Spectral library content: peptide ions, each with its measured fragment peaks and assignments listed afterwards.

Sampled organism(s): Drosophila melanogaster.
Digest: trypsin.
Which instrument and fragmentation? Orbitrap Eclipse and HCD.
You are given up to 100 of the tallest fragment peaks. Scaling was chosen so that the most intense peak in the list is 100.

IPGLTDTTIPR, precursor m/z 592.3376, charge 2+
110.0709 <33>
115.0862 <4>
120.0804 <31>
127.0862 <7>
129.0542 <6>
129.1018 <97>
130.0647 <4>
130.0859 <14>
131.0698 <21>
133.0426 <5>
133.0855 <100>
135.0899 <5>
136.0753 <48>
141.0906 <28>
141.1017 <6>
143.1174 <18>
147.1012 <11>
147.1124 <18>
149.0804 <12>
155.0811 <32>
157.1331 <10>
159.0913 <9>
171.1125 <9>
173.0916 <6>
173.1279 <18>
175.0960 <5>
175.1184 <18> y1
177.1117 <25>
183.1124 <5>
183.1487 <11> a2
185.1279 <7>
185.1643 <9>
186.1229 <6>
187.1072 <4>
187.1436 <17>
195.1226 <4>
197.1280 <7>
199.1801 <7>
200.1390 <7>
201.1229 <8>
204.1335 <5>
205.1067 <6>
207.1124 <6>
209.1283 <6>
211.1437 <9> b2
215.1386 <9>
216.0976 <5>
219.1488 <5>
223.1174 <5>
223.1436 <6>
223.1551 <6>
227.0842 <4>
230.1491 <5>
239.1485 <7>
240.1335 <4>
240.1702 <5> a3
241.1534 <5>
242.1493 <4>
248.1595 <6>
249.1595 <5>
251.1497 <6>
255.1450 <5> y2-NH3
258.1445 <7>
268.1655 <23> b3
272.1065 <12>
272.1593 <5> internal GLT
272.1720 <14> y2
285.0100 <6>
299.0616 <5>
301.1866 <5>
310.1582 <10>
311.1171 <9>
325.1869 <6>
351.2022 <4>
353.2545 <4>
355.0698 <23>
355.1428 <5>
369.2126 <6> internal PGLT
373.1537 <7>
451.2430 <17>
484.2394 <8> internal PGLTD
486.3025 <8> y4
526.7902 <15> y10-H2O++
535.7954 <84> y10++
587.3514 <33> y5
590.3053 <5>
603.3459 <5>
643.8978 <7>
685.3568 <4> y6-NH3
691.3511 <11>
702.3771 <30> y6
712.4271 <8>
768.9721 <4>
803.4248 <55> y7
855.5096 <9>
916.5090 <17> y8
955.5187 <5> y9-H2O
957.5168 <8>
973.5301 <73> y9
1070.5835 <26> y10
Reliability: 0.99